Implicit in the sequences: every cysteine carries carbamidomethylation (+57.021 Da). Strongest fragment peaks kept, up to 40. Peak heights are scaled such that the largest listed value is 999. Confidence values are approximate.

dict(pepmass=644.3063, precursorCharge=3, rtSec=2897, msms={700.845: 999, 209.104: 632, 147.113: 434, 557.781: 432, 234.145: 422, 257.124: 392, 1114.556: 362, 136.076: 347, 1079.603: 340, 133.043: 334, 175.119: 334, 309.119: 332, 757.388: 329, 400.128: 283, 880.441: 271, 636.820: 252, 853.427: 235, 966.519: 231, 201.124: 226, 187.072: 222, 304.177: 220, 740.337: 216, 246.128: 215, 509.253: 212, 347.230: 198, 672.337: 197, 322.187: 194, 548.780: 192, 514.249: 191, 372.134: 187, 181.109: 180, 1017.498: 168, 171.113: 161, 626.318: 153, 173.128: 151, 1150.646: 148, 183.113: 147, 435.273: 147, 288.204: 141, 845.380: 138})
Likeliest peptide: EGACLGASAPHGFAEELSK
Posterior probability: 99%
Precursor error: +4.1 ppm
Explained intensity: 55%
Source protein: Plexin-A3 (PLXNA3, P51805)
Position in protein: 520-538
Organism: Homo sapiens
Stretches of unproven order: E1-G2, A3-C4, S8-A9, G12-E16
Peak annotations: {"147.113": "y1 +K", "234.145": "y2 +S", "347.230": "y3 +L", "880.441": "y8", "1017.498": "y9 +H", "509.253": "y9++", "1114.556": "y10 +P", "557.781": "y10++", "636.820": "y12++ +SA", "672.337": "y13++ +A", "700.845": "y14++ +G", "757.388": "y15++ +L", "187.072": "b2 +EG", "548.780": "y10-H2O++", "400.128": "b4-H2O", "171.113": "LG internal", "173.128": "LS-CO internal", "183.113": "LS-H2O internal", "201.124": "LS internal", "133.043": "immonium C(cam)"}

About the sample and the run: Species in the dataset: Homo sapiens and Mus musculus. PSD fractionation (sucrose/Triton/deoxycholate) or antibody immunoprecipitation from cortex lysate; SDS-PAGE, gel slices trypsin-digested, peptides extracted, stage-tip desalting; nanoLC (EASY-nLC1200) on Q Exactive Plus Orbitrap. Enzymatic digestion was performed using trypsin. Note that fragmentation was by HCD.